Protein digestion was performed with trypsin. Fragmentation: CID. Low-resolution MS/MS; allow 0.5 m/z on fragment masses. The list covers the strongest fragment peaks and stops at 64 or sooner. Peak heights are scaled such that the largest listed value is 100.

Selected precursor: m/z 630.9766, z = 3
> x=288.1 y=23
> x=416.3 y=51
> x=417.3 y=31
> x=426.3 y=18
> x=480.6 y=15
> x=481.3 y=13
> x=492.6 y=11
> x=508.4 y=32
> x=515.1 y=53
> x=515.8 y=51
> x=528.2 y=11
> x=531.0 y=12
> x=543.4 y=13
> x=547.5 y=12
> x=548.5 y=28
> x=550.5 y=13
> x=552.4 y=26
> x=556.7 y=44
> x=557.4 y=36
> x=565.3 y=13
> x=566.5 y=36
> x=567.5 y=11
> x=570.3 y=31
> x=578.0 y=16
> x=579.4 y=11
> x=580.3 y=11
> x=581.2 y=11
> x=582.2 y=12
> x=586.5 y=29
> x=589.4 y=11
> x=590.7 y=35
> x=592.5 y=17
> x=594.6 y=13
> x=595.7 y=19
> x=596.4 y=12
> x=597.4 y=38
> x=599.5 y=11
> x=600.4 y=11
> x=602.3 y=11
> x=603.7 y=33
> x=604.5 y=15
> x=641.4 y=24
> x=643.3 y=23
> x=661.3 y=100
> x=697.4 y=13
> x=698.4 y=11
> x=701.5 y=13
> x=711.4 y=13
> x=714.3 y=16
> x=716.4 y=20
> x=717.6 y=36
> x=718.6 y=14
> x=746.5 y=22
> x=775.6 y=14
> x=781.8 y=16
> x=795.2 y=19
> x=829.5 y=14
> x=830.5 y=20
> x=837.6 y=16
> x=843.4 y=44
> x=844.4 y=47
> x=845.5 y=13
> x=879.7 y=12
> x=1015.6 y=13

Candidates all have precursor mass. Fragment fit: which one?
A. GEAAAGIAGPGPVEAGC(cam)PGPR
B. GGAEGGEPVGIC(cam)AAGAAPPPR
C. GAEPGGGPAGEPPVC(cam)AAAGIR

A, GEAAAGIAGPGPVEAGC(cam)PGPR. b and y ions matched: 15 for A, 0 for B and 5 for C.

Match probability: 99%
Labelled peaks: 426.3: y4; 515.8: b13-H2O(2+); 570.3: b7; 589.4: b14(2+); 597.4: y12(2+); 641.4: b8; 643.3: y6; 661.3: y14(2+); 697.4: y7-NH3; 714.3: y7; 746.5: y16(2+); 781.8: y17(2+) or b18(2+); 843.4: y8